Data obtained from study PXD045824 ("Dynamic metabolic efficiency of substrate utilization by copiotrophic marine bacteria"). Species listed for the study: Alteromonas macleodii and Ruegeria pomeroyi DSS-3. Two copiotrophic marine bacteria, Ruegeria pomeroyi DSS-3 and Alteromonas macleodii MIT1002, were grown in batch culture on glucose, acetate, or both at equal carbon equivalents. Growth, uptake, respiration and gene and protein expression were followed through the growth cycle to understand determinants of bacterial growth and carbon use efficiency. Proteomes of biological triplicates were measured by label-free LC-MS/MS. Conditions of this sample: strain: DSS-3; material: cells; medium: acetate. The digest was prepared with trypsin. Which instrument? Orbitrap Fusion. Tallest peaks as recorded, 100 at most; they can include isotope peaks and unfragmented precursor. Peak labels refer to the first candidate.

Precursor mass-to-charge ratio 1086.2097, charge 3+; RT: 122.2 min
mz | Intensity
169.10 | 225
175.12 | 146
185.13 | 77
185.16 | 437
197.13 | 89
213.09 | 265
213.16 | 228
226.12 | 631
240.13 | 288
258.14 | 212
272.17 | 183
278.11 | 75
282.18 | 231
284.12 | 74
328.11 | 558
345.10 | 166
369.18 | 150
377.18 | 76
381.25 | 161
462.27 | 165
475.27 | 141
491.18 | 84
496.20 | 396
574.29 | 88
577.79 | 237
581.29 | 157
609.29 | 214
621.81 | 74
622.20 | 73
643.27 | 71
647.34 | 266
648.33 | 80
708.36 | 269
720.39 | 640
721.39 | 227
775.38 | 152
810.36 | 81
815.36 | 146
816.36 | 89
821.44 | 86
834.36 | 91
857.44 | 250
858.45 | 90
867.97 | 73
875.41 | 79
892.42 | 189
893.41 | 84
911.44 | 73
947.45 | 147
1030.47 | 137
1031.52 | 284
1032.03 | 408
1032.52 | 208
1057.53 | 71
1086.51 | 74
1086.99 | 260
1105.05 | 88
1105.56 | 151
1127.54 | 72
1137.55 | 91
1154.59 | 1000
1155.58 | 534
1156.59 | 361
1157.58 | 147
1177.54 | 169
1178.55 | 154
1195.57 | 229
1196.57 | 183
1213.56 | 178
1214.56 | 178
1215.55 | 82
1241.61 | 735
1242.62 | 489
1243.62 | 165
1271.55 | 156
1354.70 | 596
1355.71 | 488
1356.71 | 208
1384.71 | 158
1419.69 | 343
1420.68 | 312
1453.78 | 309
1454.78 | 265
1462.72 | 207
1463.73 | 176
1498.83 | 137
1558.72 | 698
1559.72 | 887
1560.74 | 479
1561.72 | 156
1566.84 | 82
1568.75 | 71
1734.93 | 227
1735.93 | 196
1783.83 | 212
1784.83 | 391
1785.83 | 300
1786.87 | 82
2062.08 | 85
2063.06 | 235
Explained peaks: 720.39 (y6), 857.44 (y7), 1057.53 (y9), 1154.59 (y10), 577.79 (y10^2), 1241.61 (y11), 1354.70 (y12), 1453.78 (y13), 1566.84 (y14), 1734.93 (y16), 867.97 (y16^2), 2062.08 (y19), 1031.52 (y19^2), 1105.05 (y20^2), 213.16 (b2), 834.36 (b9), 947.45 (b10), 1195.57 (b12), 258.14 (y2-H2O), 1137.55 (y10-NH3), 1030.47 (b11-H2O), 1177.54 (b12-H2O), 185.16 (a2), 278.11 (internal GGY), 282.18 (internal PAL), 284.12 (internal DPA), 328.11 (internal PDD), 345.10 (internal N[Deamidated]GGD), 381.25 (internal PALV), 496.20 (internal PDDPA), 574.29 (internal PYLAE), 609.29 (internal PDDPAL), 721.39 (y6 13C), 1155.58 (y10 13C), 1156.59 (y10 13C2), 1178.55 (b12-H2O 13C), 1196.57 (b12 13C), 1242.62 (y11 13C), 1243.62 (y11 13C2), 1355.71 (y12 13C), 1356.71 (y12 13C2), 1454.78 (y13 13C), 1735.93 (y16 13C)
Best match: VIGGYN[Deamidated]GGDITFPDDPALVLSPAEHPYLAEK [75%]